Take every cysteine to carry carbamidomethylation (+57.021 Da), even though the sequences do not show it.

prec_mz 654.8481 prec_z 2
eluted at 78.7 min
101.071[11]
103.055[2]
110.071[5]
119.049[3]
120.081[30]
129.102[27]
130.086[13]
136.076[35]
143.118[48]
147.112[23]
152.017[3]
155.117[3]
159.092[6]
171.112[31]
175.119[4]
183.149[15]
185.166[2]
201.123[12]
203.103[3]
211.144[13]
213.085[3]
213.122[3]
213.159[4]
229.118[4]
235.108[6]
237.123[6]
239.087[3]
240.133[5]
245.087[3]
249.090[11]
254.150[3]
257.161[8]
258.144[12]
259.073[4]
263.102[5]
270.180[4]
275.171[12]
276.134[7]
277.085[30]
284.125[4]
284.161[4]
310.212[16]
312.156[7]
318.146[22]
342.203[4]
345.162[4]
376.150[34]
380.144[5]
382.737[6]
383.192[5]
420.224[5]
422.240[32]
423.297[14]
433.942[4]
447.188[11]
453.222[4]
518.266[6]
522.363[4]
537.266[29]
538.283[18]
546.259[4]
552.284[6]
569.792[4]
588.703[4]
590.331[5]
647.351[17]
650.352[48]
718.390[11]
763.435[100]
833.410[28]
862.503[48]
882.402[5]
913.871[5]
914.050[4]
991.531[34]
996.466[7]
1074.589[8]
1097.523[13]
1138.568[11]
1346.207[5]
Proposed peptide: GIM[Oxidation]EVLLDFQK
Match probability: 99%
Alternatives: n/a
Modified residues: oxidation on M3; Theoretical neutral mass: 1307.6795 Da; Error: +1.6 ppm; Explained intensity: 68%; Cleavages seen: 9 of 10; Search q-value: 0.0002; Source protein: GH11924p (Dmel\CG13326, Q7JYM7); Organism: Drosophila melanogaster; Measured neutral mass: 1307.682 Da
Matched peaks:
m/z 763.435: y6
m/z 650.352: y5
m/z 143.118: a2
m/z 862.503: y7
m/z 991.531: y8
m/z 376.150: internal-M[Oxidation]EV
m/z 422.240: y3
m/z 171.112: b2
m/z 277.085: internal-M[Oxidation]E
m/z 120.081: imm F
m/z 537.266: y4
m/z 129.102: y1-H2O
m/z 147.112: y1
m/z 318.146: b3
m/z 130.086: y1-NH3
m/z 201.123: internal-EV-CO
m/z 258.144: y2-NH3
m/z 275.171: y2
m/z 447.188: b4
m/z 249.090: internal-M[Oxidation]E-CO
m/z 101.071: imm Q
m/z 1138.568: y9
m/z 257.161: y2-H2O
m/z 276.134: internal-FQ
m/z 235.108: internal-DF-CO
m/z 518.266: a5
m/z 383.192: b4-CH4SO
m/z 263.102: internal-DF
m/z 342.203: internal-EVL
m/z 229.118: internal-EV
m/z 546.259: b5
m/z 259.073: internal-M[Oxidation]E-H2O
m/z 569.792: y9(2+)
m/z 213.159: internal-VL
m/z 254.150: b3-CH4SO
m/z 185.166: internal-VL-CO

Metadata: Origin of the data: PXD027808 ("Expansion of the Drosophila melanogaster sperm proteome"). The biological material was derived from Drosophila melanogaster. The sample: strain: w1118; material: sperm from seminal vesicles; time: 7 days old; medium: cornmeal medium. Digestion protease: trypsin. Spectrometer: Q Exactive.